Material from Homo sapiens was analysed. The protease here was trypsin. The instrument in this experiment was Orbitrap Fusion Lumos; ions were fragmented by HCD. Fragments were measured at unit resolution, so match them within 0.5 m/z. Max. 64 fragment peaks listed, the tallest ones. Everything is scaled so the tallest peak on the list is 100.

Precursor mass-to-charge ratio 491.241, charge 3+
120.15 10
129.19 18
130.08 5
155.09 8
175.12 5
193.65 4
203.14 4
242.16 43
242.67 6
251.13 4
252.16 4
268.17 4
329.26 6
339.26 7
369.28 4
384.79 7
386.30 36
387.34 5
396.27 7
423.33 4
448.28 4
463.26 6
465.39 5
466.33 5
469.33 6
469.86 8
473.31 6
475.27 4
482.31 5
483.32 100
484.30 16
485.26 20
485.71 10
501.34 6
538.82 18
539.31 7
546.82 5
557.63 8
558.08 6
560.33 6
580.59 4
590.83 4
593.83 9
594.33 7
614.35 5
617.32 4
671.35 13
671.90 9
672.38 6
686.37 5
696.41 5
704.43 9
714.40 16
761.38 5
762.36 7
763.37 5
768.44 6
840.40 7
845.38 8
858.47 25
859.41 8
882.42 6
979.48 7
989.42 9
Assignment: SGPPGPPGGPGMPPGGR
Posterior probability: 99%
Modified residues: none
Formula: C63H98N20O19S
Monoisotopic mass: 1470.7038 Da
From protein: Far upstream element-binding protein 2 (KHSRP, Q92945)
Residues: 395-411
Fragment ions: y1 (175.12) | y4^2 (193.65) | b3 (242.16) | b4 (339.26) | y4-NH3 (369.28) | y8^2 (384.79) | y4 (386.30) | y4 M+1 (387.34) | b5 (396.27) | b6-H2O (475.27) | y5 (483.32) | y5 M+1 (484.30) | precursor-H2O^3 (485.26) | y12^2 (538.82) | y6 (614.35) | y7 (671.35) | b9-H2O (686.37) | b9 (704.43) | y8 (768.44) | b11 (858.47) | b11 M+1 (859.41) | y10 (882.42) | y11 (979.48) | b12 (989.42)